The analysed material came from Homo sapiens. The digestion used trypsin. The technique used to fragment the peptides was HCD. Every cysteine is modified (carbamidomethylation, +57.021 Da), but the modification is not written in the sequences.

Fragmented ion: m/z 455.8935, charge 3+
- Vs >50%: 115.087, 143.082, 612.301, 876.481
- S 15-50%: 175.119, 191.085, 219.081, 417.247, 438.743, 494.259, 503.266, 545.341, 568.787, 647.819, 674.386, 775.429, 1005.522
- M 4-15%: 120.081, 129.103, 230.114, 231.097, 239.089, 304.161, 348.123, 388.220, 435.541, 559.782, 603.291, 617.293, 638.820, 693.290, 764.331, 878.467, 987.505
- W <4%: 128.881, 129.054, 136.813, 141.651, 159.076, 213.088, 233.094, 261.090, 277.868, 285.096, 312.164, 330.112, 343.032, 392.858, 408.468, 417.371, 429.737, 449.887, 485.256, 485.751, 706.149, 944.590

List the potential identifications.
AASMETTEKLER (confidence 99%)

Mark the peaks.
612.301: y10^2
143.082: b2
876.481: y7
115.087: a2
1005.522: y8
191.085: int(SM-CO)
775.429: y6
568.787: y9^2
503.266: y8^2
647.819: y11^2
219.081: int(SM)
175.119: y1
545.341: y4
674.386: y5
438.743: y7^2
494.259: y8-H2O^2
417.247: y3
638.820: y11-H2O^2
987.505: y8-H2O
603.291: y10-H2O^2
388.220: y6^2
348.123: int(SME)
230.114: b3
304.161: y2
559.782: y9-H2O^2
231.097: int(ET)
261.090: int(ME)
449.887: parent-H2O^3
429.737: y7-H2O^2
330.112: int(SME-H2O)
213.088: int(ET-H2O)
159.076: int(AS)
233.094: int(ME-CO)

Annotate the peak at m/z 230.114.
mz=230.114; ion=b3; description=the first 3 residues (AAS), charge 1+

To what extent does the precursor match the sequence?
The calculated value is m/z 455.8941, and the resulting error is -1.4 ppm.

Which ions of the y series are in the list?
y1, y2, y3, y4, y5, y6, y7, y8, y9, y10 and y11.

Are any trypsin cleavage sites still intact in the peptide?
1; cleavage was missed after K9.